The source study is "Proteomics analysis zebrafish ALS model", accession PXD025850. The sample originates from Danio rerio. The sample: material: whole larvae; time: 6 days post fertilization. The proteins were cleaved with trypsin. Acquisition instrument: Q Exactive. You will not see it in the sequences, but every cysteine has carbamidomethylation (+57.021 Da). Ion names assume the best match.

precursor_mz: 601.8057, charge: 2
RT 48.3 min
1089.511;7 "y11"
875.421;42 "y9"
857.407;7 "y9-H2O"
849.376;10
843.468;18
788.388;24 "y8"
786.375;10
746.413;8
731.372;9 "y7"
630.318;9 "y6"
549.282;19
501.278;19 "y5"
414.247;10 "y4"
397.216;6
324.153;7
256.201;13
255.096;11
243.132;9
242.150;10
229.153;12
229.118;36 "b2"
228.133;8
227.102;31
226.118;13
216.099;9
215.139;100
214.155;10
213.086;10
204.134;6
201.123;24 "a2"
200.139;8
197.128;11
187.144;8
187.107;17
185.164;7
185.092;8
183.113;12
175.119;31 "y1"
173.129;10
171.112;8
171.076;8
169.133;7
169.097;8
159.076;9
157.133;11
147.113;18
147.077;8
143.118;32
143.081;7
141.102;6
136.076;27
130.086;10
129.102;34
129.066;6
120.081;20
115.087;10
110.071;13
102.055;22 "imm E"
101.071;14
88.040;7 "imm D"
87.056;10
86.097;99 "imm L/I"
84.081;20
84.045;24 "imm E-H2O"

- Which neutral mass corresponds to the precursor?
  1201.597 Da, from (m/z − 1.00728) × 2.

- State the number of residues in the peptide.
  The peptide is 12 residues long.

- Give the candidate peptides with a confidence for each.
  LDVSGTESPAAR
Assignment confidence: firm
Not ruled out: nothing close

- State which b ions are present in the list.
  b2.

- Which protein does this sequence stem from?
  Heat shock 70 kDa protein 12A isoform X1 (hspa12a, A0AC58HNR1), residues 624 to 635.